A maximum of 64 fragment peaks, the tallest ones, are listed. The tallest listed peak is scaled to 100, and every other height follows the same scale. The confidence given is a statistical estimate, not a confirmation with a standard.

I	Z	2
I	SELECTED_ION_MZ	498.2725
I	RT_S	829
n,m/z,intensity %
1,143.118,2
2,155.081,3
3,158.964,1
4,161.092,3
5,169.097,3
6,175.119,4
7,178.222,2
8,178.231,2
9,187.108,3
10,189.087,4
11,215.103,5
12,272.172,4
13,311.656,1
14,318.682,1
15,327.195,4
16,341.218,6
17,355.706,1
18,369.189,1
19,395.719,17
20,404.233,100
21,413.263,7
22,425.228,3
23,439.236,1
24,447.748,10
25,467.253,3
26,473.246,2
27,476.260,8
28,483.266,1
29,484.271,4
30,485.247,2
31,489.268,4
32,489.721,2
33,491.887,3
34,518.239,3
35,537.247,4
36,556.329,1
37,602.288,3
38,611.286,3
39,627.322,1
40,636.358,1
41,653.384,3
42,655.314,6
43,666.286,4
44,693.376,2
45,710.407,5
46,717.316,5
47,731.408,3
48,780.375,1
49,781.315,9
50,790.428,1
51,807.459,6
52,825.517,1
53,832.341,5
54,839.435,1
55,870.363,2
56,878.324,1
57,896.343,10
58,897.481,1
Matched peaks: y8 2+ at 404.233 | y8-NH3 2+ at 395.719 | y9 2+ at 447.748 | y8 at 807.459 | y7 at 710.407 | y6 2+ at 327.195 | parent-H2O 2+ at 489.268 | b2 at 189.087 | y1 at 175.119 | y2 at 272.172 | internal PA at 169.097 | a2 at 161.092 | internal PG at 155.081 | y6 at 653.384 | y7-NH3 at 693.376 | y6-NH3 at 636.358 | y8-NH3 at 790.428 | y6-NH3 2+ at 318.682 | y7 2+ at 355.706 | y5 at 556.329 | y9-NH3 2+ at 439.236
Suggested sequence: TSPGPAGRPR, almost certain, 99%
Mods: none; Theoretical neutral mass: 994.5308 Da; Bond coverage: 7 of 9; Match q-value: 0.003; Protein's organism: Mus musculus; Measured neutral mass: 994.530 Da

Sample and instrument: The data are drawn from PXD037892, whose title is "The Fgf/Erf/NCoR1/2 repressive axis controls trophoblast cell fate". The sample was sourced from Mus musculus. Proteolytic enzyme: trypsin. Acquired with HCD fragmentation.